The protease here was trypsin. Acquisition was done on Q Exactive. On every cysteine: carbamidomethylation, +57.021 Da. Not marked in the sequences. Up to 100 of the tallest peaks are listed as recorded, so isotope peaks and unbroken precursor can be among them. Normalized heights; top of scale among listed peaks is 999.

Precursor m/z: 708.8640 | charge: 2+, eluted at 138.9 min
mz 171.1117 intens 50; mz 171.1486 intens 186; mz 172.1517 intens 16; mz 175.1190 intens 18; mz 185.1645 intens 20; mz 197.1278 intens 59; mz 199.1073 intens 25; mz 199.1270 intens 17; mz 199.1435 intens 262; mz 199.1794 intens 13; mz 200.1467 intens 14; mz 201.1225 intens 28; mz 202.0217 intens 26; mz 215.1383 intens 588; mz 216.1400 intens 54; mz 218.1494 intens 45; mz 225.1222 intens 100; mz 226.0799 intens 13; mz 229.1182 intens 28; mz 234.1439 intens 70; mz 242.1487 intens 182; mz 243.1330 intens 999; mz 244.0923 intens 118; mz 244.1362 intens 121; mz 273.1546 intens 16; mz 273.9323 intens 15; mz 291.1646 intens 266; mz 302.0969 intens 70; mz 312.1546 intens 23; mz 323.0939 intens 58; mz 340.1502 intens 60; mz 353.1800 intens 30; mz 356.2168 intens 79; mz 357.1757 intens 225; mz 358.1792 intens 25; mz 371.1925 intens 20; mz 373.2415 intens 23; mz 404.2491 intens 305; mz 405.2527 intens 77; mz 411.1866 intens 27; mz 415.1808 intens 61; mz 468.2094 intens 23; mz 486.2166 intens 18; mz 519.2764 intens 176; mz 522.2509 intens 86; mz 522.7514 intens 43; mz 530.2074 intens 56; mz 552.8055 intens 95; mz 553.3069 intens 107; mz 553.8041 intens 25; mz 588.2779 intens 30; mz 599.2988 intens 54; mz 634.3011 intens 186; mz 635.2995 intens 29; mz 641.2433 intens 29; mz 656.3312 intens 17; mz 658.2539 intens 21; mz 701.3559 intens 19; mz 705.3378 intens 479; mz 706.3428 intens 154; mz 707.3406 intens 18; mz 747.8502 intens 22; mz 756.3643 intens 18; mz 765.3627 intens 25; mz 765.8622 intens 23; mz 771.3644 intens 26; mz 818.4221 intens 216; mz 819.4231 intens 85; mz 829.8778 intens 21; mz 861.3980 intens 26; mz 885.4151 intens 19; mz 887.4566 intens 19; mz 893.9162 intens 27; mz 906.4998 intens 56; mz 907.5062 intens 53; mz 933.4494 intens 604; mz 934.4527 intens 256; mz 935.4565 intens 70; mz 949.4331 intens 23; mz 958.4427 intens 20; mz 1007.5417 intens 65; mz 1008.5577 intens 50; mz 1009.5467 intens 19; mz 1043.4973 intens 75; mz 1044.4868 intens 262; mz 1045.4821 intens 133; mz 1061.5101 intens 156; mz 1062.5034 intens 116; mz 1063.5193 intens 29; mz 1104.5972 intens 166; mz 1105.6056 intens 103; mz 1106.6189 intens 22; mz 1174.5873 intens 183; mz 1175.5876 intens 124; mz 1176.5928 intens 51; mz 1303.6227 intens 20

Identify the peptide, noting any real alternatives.
LEIQDIADDIGSK (confidence 99%)

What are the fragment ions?
171.1117  internal IG
201.1225  internal DI-CO
215.1383  a2
216.1400  a2+i
225.1222  b2-H2O
229.1182  internal DI
234.1439  y2
242.1487  internal IQ
243.1330  b2
244.0923  internal QD
244.1362  b2+i
273.1546  y3-H2O
291.1646  y3
302.0969  internal ADD
353.1800  internal EIQ-H2O
356.2168  b3
357.1757  internal IQD
358.1792  internal IQD+i
371.1925  internal EIQ
404.2491  y4
405.2527  y4+i
415.1808  internal DIAD
486.2166  internal EIQD
519.2764  y5
522.2509  y10-H2O²⁺
522.7514  y10-H2O²⁺+i
599.2988  b5
634.3011  y6
635.2995  y6+i
705.3378  y7
706.3428  y7+i
707.3406  y7+2i
818.4221  y8
819.4231  y8+i
933.4494  y9
934.4527  y9+i
935.4565  y9+2i
1043.4973  y10-H2O
1044.4868  y10-NH3
1045.4821  y10-NH3+i
1061.5101  y10
1174.5873  y11
1175.5876  y11+i
1176.5928  y11+2i
1303.6227  y12

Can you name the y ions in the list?
y2, y3, y4, y5, y6, y7, y8, y9, y10, y11 and y12.

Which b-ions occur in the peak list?
b2, b3 and b5.